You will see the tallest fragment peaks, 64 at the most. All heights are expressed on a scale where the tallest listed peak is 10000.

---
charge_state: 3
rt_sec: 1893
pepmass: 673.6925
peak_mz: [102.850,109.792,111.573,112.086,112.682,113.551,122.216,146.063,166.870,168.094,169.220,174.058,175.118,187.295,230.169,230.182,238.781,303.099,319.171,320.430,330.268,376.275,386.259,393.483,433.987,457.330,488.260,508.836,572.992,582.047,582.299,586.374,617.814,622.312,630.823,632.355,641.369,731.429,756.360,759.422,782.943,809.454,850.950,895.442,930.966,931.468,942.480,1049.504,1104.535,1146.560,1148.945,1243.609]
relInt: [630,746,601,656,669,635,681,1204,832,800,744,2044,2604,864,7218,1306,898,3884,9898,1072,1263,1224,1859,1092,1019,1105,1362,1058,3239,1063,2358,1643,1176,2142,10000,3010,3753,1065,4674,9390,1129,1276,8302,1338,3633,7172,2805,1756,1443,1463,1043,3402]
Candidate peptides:
#1 [+42.0106]-MEVK[+229.1629]PPPGRPQPDSGR - 99%
Modified residues: acetylation on the N-terminus and a TMT 6/10/11-plex tag on K4; Chemical formula: C84[13C]4H144N25[15N]O26S; Theoretical neutral mass: 2018.0570 Da; Error: -0.7 ppm; Cleavages seen: 8 of 15; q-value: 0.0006; Protein match: RRM domain-containing protein (HNRNPA3, A0ABI7ZHC8); Neutral mass: 2018.056 Da; Residues whose order the peaks leave open: P6-R9, P10-D13, S14-G15
Peak annotations:
imm(R-NH3): 112.086
a1: 146.063
b1: 174.058
y1: 175.118
intact tag: 230.169
b2: 303.099
y3: 319.171
int VK[+229.1629]: 457.330
y14³⁺: 572.992
y11²⁺: 582.299
int EVK[+229.1629]: 586.374
y12-NH3²⁺: 622.312
y12²⁺: 630.823
b9²⁺: 632.355
a4: 731.429
y7: 756.360
b4: 759.422
y13²⁺: 809.454
b13²⁺: 850.950
y8-NH3: 895.442
y10-NH3: 1049.504
y11-NH3: 1146.560
y12-NH3: 1243.609

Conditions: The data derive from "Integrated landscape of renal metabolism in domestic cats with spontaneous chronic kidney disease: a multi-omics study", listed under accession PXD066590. Sample source (organism): Felis catus. The sample: material: kidney cortex. For digestion, trypsin was used. The data come from Orbitrap Fusion Lumos.